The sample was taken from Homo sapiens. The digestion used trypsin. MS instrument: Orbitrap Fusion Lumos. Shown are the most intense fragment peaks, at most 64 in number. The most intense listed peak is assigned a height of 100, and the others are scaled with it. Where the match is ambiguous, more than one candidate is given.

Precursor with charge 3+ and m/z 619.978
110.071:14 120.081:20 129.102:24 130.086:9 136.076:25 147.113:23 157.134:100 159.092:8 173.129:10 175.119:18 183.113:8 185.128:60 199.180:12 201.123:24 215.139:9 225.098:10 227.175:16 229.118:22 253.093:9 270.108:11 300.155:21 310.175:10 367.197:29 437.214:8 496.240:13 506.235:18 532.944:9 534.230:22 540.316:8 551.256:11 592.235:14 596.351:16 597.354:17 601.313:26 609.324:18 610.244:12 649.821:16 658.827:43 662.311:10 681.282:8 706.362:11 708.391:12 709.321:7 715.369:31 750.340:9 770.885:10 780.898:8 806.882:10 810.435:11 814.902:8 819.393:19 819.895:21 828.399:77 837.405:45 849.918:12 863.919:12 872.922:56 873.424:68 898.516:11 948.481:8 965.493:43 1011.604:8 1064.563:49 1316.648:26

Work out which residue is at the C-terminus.
K, lysine.

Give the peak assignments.
y(1) = 147.113 | y(2) = 310.175 | y(3) = 367.197 | y(4) = 496.240 | y(5) = 609.324 | y(6) = 708.391 | y(8) = 965.493 | y(9) = 1064.563 | y(10)^2+ = 601.313 | y(11) = 1316.648 | y(11)^2+ = 658.827 | y(12)^2+ = 715.369 | y(14)^2+ = 837.405 | y(15)^2+ = 872.922 | b(2) = 185.128 | b(3) = 300.155 | y(1)-18 = 129.102 | y(1)-17 = 130.086 | y(11)-18^2+ = 649.821 | y(12)-18^2+ = 706.362 | y(13)-18^2+ = 770.885 | y(14)-18^2+ = 828.399 | y(15)-18^2+ = 863.919 | a(2) = 157.134 | LD-28 internal = 201.123 | DH-28 internal = 225.098 | LD internal = 229.118 | DH internal = 253.093 | Imm-H = 110.071 | Imm-Y = 136.076 | y(15)^2+ iso1 = 873.424

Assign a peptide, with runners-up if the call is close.
- LAS[Formyl]ELDHVQEVLEGYK | 90%

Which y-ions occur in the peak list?
y1, y2, y3, y4, y5, y6, y8, y9, y10, y11, y12, y14 and y15.

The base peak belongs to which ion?
m/z 157.134 is identified as a(2), representing the first 2 residues (LA), charge 1+, minus CO.